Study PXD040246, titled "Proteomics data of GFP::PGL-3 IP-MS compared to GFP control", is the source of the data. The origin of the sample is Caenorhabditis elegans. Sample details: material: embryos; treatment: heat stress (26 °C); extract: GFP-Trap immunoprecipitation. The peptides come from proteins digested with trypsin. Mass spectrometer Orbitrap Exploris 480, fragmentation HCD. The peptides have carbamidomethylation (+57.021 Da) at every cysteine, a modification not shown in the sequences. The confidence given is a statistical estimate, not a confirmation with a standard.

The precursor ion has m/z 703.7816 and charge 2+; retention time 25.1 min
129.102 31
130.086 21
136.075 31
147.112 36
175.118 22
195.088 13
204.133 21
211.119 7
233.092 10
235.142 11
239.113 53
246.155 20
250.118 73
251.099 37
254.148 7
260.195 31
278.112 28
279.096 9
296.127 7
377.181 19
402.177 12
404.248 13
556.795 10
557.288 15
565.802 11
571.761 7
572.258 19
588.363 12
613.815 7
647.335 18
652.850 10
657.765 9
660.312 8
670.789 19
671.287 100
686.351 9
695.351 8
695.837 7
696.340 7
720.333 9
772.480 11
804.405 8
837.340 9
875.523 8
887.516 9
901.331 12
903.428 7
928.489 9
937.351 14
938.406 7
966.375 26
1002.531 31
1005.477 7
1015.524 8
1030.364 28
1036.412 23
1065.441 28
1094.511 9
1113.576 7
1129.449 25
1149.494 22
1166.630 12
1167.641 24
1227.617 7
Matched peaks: 175.118 y1 +R | 901.331 y7 | 1030.364 y8 +E | 1129.449 y9 +V | 278.112 b2 +NY | 377.181 b3 +V | 966.375 y8-CH4SO | 1065.441 y9-CH4SO | 250.118 a2 | 136.075 Imm-Y
Likeliest peptide: NYVEDDDSM(ox)FR
P(correct): 99%
Other contenders: none found
Chemical formula: C58H83N15O24S
Bonds covered: 4 of 10
Protein's organism: Caenorhabditis elegans
Neutral mass: 1405.549 Da
Residues the ladder does not order: N1-Y2, D5-F10